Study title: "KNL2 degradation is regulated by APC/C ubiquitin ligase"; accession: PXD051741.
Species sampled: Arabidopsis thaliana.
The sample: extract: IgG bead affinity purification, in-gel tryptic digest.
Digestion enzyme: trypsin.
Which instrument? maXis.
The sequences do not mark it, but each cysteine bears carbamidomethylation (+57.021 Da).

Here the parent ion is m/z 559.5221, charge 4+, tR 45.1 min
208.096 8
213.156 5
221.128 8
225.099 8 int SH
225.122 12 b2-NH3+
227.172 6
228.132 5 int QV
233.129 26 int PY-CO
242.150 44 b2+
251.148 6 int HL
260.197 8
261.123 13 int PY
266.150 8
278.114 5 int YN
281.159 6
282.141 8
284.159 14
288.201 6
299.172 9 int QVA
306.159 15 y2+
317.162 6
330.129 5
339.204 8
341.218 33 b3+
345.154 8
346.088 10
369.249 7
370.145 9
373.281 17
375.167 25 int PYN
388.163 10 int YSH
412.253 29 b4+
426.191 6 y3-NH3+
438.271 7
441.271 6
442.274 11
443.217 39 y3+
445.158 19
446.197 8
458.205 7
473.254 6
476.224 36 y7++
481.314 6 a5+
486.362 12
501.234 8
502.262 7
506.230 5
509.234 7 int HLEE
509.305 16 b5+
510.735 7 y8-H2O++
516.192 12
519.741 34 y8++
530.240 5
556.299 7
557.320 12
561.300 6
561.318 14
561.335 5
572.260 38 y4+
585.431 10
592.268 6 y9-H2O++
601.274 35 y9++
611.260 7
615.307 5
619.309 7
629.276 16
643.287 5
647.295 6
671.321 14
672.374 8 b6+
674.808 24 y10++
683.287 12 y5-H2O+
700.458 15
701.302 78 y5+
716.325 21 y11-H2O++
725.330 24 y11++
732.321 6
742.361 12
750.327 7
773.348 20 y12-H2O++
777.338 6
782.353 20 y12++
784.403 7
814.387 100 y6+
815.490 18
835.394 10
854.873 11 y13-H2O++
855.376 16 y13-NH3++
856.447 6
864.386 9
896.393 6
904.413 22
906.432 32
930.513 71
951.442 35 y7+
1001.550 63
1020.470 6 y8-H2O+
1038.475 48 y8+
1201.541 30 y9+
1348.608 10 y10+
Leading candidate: LQVAPYNTFYSHLEEHMR, 99%
Elemental formula: C101H147N27O29S; Calculated mass: 2234.0579 Da; Bonds covered: 15 of 17; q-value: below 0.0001; Stretches of unproven order: L1-Q2, M17-R18